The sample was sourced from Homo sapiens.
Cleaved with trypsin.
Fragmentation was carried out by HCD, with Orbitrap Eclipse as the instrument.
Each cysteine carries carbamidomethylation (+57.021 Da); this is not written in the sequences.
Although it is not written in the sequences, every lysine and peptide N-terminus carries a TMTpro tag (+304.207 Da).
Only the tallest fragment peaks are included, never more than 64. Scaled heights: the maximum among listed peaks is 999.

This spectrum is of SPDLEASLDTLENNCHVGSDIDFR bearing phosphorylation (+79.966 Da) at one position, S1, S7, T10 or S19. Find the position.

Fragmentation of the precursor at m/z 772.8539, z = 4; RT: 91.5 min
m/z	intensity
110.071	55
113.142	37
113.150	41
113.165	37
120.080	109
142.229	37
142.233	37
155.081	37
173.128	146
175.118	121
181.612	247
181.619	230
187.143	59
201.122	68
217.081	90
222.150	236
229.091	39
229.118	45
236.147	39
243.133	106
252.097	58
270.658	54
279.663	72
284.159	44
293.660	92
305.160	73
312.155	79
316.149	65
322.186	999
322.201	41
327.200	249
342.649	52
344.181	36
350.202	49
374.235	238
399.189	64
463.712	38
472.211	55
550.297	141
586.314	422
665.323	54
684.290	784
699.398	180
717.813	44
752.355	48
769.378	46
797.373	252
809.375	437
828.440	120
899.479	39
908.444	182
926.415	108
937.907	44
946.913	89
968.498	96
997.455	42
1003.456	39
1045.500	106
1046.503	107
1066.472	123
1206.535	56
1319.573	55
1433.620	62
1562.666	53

S1 fits b3 at 684.290, b4 at 797.373 and b5 at 926.415; the alternative, S7, fails to. Fits S1, not T10: b3 at 684.290, b4 at 797.373 and b5 at 926.415. Fits S1, not S19: b3 at 684.290, b4 at 797.373 and y7 at 809.375. The modified site is S1, giving S(+79.97)PDLEASLDTLENNCHVGSDIDFR.

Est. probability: 99%
Fragment matches:
ion	m/z
Imm-H	110.071
Imm-F	120.080
SL-CO internal	173.128
y1	175.118
SL internal	201.122
DT internal	217.081
NN internal	229.091
DL internal	229.118
LE internal	243.133
y2-NH3	305.160
SLD internal	316.149
y2	322.186
TLE internal	344.181
b1	472.211
y4	550.297
b3-H3PO4	586.314
y5	665.323
b3	684.290
b4-H3PO4	699.398
y6	752.355
a4	769.378
b4	797.373
y7	809.375
b5-H3PO4	828.440
b6-H3PO4	899.479
y8	908.444
b5	926.415
y16-NH3²⁺	937.907
b6	997.455
y9	1045.500
y9 M+1	1046.503
b7-H2O	1066.472
y11	1319.573
y12	1433.620
y13	1562.666